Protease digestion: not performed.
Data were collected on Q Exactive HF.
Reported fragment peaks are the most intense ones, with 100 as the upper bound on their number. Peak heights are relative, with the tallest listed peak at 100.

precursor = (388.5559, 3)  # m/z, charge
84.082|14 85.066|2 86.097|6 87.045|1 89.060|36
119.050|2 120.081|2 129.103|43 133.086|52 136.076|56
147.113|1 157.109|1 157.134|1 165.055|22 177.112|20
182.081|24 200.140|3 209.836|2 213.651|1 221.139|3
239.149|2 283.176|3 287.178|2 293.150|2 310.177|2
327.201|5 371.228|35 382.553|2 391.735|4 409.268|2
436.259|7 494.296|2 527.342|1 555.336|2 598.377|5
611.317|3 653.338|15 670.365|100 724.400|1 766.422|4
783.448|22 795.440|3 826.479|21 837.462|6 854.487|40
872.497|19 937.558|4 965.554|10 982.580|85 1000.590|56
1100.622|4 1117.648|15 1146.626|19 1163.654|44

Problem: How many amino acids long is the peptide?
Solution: Residues: 9.

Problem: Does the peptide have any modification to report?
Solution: No, there is none to report.

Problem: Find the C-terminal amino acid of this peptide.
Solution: Tyrosine, i.e. Y.

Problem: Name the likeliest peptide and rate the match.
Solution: RIREDIAKY (99%)

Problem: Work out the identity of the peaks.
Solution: Imm-K-NH3 84.082, Imm-L/I 86.097, Imm-Y 136.076, y1 182.081, int. AK 200.140, b3^2 213.651, y2-NH3 293.150, y2 310.177, precursor-H2O^3 382.553, b3-NH3 409.268, y4 494.296, a4 527.342, b4 555.336, b5-NH3 653.338, b5 670.365, b6-NH3 766.422, b6 783.448, b7-NH3 837.462, b7 854.487, b8-NH3 965.554, b8 982.580, precursor 1163.654